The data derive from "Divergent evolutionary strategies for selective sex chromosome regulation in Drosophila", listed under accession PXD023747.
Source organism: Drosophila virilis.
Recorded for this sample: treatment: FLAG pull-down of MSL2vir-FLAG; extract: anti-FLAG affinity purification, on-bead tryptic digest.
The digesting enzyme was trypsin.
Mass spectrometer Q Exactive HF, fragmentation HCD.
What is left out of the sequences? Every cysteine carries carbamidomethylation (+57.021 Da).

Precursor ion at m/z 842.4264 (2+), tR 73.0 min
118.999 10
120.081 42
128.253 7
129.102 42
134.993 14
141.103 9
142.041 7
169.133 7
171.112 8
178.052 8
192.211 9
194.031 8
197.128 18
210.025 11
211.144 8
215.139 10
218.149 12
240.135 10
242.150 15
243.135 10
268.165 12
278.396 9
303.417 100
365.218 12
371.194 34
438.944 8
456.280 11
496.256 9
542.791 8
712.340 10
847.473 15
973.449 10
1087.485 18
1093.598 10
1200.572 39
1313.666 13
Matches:
1. AGIEILNNFSEMFAK	99%
Modifications: none
Chemical formula: C76H118N18O23S
Error: +2.6 ppm
Matched intensity: 44%
Bonds covered: 9 of 14
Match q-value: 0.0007
Protein: Protein ref(2)P (Dvir\GJ18227, B4M907)
Residues: 379-393
Fragment annotation: 120.081 -> immonium F; 129.102 -> y1-18; 218.149 -> y2; 242.150 -> b3; 365.218 -> y3; 371.194 -> b4; 496.256 -> y4; 712.340 -> y6; 973.449 -> y8; 1087.485 -> y9; 1200.572 -> y10; 1313.666 -> y11